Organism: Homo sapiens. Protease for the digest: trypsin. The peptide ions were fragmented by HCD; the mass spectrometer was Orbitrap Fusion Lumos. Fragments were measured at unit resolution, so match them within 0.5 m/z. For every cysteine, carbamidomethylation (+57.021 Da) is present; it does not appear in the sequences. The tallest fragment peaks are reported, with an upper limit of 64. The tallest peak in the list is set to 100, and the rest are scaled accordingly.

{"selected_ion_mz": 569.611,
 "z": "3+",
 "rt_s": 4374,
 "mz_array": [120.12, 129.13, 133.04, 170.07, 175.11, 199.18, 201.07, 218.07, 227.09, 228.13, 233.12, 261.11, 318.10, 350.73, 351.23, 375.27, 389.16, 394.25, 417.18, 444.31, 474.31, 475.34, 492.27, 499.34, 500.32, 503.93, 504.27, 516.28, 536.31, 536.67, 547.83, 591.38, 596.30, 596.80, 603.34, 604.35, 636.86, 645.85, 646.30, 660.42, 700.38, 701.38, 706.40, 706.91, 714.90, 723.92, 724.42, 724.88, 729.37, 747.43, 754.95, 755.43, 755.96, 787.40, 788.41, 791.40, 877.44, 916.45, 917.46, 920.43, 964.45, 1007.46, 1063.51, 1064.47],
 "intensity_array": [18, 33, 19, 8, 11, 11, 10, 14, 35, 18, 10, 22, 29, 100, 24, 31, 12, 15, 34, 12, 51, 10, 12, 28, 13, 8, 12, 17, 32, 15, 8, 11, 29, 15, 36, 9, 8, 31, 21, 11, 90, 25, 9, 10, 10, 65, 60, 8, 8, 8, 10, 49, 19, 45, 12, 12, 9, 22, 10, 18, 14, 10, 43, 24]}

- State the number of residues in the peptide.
  Residue count: 15.

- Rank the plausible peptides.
  (carb)-GCGVVKFESPEVAER, probability 85% / anything else, probability 15%

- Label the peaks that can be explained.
  - y1, 175.11
- y3, 375.27
- y4, 474.31
- y5, 603.34
- y6, 700.38
- y6++, 350.73
- y7, 787.40
- y7++, 394.25
- y8, 916.45
- y9, 1063.51
- y10++, 596.30
- y11++, 645.85
- y13++, 723.92
- y14+++, 536.31
- b2, 261.11
- b3, 318.10
- b4, 417.18
- b5, 516.28
- b7, 791.40
- b8, 920.43
- b9, 1007.46
- b9++, 504.27
- y11-H2O++, 636.86
- y13-H2O++, 714.90
- a2, 233.12
- a4, 389.16
- imm. F, 120.12
- y4 13C, 475.34
- y5 13C, 604.35
- y6 13C, 701.38
- y7 13C, 788.41
- y8 13C, 917.46
- y9 13C, 1064.47